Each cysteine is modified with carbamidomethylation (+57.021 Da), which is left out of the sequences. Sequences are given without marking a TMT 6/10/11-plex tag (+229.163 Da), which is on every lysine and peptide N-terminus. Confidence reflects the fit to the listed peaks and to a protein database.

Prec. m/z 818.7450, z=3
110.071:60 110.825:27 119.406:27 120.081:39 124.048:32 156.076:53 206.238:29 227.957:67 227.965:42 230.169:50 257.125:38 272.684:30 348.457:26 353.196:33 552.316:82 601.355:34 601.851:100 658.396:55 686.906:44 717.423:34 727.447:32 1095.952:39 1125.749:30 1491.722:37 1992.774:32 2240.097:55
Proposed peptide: KINCEVIGCSTDSQFTH (0.90)
Elemental formula: C98[13C]8H170N26[15N]2O34S2
Explained intensity: 46%
Backbone bonds with an ion: 6 of 16
Termini: one end was not made by the enzyme
Order not shown by the fragments: K1-E5, C9-F15
Peak labels:
110.071,immonium H
120.081,immonium F
156.076,y1
230.169,whole tag
257.125,y2
552.316,b5 2+
601.851,b6 2+
658.396,b7 2+
686.906,b8 2+

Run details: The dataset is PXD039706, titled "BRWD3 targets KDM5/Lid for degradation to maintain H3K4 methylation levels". The origin of the sample is Drosophila melanogaster. Sample conditions: material: embryos; time: 18-24 h after egg laying; extract: anti-HA immunoprecipitation; mixed conditions: BRWD3-HA IP and Oregon-R control IP, 3 replicates each. Protease: trypsin. Peptides were fragmented with HCD and the spectra were recorded on Orbitrap Fusion.